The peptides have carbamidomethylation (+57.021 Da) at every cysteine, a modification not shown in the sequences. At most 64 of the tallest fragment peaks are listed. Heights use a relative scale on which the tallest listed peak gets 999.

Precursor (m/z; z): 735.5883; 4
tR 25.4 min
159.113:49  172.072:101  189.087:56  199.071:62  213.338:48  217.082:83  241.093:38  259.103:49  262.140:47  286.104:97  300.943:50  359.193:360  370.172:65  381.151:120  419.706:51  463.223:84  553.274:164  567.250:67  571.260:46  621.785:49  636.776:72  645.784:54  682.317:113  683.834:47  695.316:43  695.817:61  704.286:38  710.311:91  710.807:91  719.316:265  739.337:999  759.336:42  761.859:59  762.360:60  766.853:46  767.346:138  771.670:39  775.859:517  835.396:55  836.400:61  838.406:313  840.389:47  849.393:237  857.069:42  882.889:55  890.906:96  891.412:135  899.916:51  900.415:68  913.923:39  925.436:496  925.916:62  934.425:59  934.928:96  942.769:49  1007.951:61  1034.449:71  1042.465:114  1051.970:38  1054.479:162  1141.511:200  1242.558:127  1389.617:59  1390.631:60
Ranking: {"NGSNGVSHHNQGTFLFTSESVGEGHPDK": 0.99}
PTMs: none
Elemental formula: C124H183N39O45
Theoretical neutral mass: 2938.3230 Da
Mass error: +0.4 ppm
Cleavages seen: 15 of 27
Measured neutral mass: 2938.324 Da
Order taken from the database: N1-G2, N4-T13, G24-H25, D27-K28
Marked peaks: 172.072: b2 | 189.087: internal TS | 199.071: internal SE-H2O | 217.082: internal SE | 241.093: b3-H2O | 259.103: b3 | 262.140: y2 | 359.193: y3 | 370.172: y7++ | 381.151: internal GEGH | 419.706: y8++ | 463.223: y9++ | 553.274: y5 | 571.260: y11++ | 621.785: y12++ | 636.776: b13-H2O++ | 645.784: b13++ | 682.317: y6 | 695.316: y13++ | 695.817: y13++ 13C | 710.311: b14-H2O++ | 710.807: b14-NH3++ | 719.316: b14++ | 739.337: y7 | 766.853: b15-H2O++ | 767.346: b15-NH3++ | 775.859: b15++ | 838.406: y8 | 840.389: b16-H2O++ | 849.393: b16++ | 890.906: b17-H2O++ | 891.412: b17-H2O++ 13C | 899.916: b17++ | 900.415: b17++ 13C | 925.436: y9 | 934.425: b18-H2O++ | 934.928: b18-NH3++ | 1007.951: b19++ | 1042.465: b20-H2O++ | 1054.479: y10 | 1141.511: y11 | 1242.558: y12 | 1389.617: y13 | 1390.631: y13 13C

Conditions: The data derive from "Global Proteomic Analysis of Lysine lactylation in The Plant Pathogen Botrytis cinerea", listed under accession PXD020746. Recorded for this sample: organism: Botrytis cinerea; strain: B05.10; material: mycelium; genotype: wild type; medium: YEPD; extract: anti-lactyllysine enriched tryptic peptides. Enzymatic digestion was performed using trypsin. Acquired on Q Exactive HF with HCD.